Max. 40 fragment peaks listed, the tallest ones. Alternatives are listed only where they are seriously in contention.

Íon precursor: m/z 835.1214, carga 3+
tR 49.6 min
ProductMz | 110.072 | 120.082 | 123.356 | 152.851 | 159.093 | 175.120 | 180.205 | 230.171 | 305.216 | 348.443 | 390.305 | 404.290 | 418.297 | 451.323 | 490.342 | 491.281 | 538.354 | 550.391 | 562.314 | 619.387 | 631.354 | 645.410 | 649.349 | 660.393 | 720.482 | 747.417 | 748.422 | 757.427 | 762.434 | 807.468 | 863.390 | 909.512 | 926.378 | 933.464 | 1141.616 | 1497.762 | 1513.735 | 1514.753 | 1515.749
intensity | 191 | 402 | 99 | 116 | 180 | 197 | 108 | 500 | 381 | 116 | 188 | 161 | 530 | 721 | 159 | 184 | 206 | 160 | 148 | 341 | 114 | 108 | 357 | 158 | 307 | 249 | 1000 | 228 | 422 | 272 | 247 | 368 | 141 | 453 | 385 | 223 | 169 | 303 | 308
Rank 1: (tmtpro)-ADASLFPPASTPSSLPGLEVSR (90%)
PTMs: a TMTpro tag on the N-terminus | Chemical formula: C105[13C]7H180N26[15N]2O36 | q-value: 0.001 | Protein: Protein transport protein Sec16A (Sec16a, E9QAT4)
Ions assigned:
y1 175.120
y7 757.427
y11 1141.616
y15 1497.762
b2 491.281
b3 562.314
b4 649.349
b5 762.434
b6 909.512
immonium F 120.082
intact tag 305.216

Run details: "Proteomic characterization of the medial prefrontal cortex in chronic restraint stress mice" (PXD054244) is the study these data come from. Sample from Mus musculus. Conditions of this sample: material: medial prefrontal cortex. enzyme=trypsin. Mass spectrometer: Orbitrap Fusion Lumos.